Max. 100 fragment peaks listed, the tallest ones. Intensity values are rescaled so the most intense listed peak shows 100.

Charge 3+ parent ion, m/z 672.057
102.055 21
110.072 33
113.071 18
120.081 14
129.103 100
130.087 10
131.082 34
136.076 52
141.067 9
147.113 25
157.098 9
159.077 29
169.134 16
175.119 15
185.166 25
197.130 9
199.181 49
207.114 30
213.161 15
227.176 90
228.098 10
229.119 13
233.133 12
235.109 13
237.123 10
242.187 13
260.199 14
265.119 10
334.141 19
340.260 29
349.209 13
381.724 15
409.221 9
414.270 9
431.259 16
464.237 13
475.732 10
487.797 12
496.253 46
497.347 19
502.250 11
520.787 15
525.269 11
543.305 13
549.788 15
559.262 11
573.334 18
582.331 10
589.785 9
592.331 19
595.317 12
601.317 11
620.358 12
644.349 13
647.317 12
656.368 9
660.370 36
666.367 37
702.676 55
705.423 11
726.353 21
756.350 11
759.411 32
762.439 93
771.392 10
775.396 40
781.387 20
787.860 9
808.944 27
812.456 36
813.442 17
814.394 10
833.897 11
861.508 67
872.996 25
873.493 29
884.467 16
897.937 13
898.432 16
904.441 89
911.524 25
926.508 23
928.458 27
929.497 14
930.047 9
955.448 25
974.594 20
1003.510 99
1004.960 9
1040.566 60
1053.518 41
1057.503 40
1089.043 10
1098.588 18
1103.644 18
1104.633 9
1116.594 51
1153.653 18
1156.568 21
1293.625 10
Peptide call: GVIKVGEEVEIVGIKDTTK - 99%
PTMs: none
Monoisotopic mass: 2013.1358 Da
Protein's organism: Nitratidesulfovibrio vulgaris
Measured neutral mass: 2013.149 Da
Stretches of unproven order: G1-V2, G6-E8
Marked peaks:
* 147.113 = y1
* 349.209 = y3
* 464.237 = y4
* 592.331 = y5
* 705.423 = y6
* 762.439 = y7
* 381.724 = y7 2+
* 861.508 = y8
* 431.259 = y8 2+
* 974.594 = y9
* 487.797 = y9 2+
* 1103.644 = y10
* 759.411 = y14 2+
* 808.944 = y15 2+
* 872.996 = y16 2+
* 582.331 = y16 3+
* 157.098 = b2
* 497.347 = b5
* 812.456 = b8
* 911.524 = b9
* 1040.566 = b10
* 520.787 = b10 2+
* 1153.653 = b11
* 130.087 = y1-NH3
* 129.103 = a2
* 242.187 = a3
* 102.055 = immonium E
* 873.493 = y16 2+ M+1
Probably co-isolated: ILIVEDSPSTLR [z=2] - y1 175.119, b2 227.176, b3 340.260, y5 573.334, y6 660.370, y7 775.396, y8 904.441, y9 1003.510, y10 1116.594

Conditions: Species in the dataset: Nitratidesulfovibrio vulgaris str. Hildenborough and Methanococcus maripaludis S2. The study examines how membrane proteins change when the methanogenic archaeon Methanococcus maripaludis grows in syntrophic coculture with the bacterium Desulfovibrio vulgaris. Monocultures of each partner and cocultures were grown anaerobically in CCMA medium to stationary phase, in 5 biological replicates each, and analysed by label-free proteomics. Recorded for this sample: material: whole cells; medium: CCMA medium, anaerobic, 37 °C; time: stationary phase. The digest was prepared with trypsin. Instrument: Orbitrap Exploris 480, HCD.